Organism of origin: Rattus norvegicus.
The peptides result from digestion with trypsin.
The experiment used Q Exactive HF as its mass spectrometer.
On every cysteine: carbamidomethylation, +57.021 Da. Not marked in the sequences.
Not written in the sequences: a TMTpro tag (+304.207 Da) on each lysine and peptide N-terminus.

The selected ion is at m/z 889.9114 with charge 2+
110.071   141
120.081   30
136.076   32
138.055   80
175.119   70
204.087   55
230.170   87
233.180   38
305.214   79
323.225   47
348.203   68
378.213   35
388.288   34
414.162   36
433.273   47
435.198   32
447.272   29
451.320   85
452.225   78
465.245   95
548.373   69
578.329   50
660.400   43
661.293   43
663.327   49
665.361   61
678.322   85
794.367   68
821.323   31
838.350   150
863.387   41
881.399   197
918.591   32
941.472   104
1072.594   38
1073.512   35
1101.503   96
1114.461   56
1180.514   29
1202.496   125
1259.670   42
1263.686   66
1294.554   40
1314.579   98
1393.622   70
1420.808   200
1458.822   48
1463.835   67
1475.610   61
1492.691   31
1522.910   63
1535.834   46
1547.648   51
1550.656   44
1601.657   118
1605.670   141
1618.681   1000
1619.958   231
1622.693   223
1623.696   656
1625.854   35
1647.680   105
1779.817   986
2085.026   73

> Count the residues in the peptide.
11 amino acid residues.

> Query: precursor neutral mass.
Neutral mass = 2 × (m/z − 1.00728) = 1777.808 Da.

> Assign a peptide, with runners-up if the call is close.
1) CLSFECPENYR | 99%

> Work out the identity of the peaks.
175.119: y1; 452.225: y3; 678.322: y5; 838.350: y6; 1114.461: y8; 1314.579: y10; 465.245: b1; 578.329: b2; 665.361: b3; 941.472: b5; 1101.503: b6; 435.198: y3-NH3; 661.293: y5-NH3; 821.323: y6-NH3; 1073.512: a6; 881.399: precursor-NH3 2+; 120.081: imm(F); 136.076: imm(Y); 305.214: cleaved tag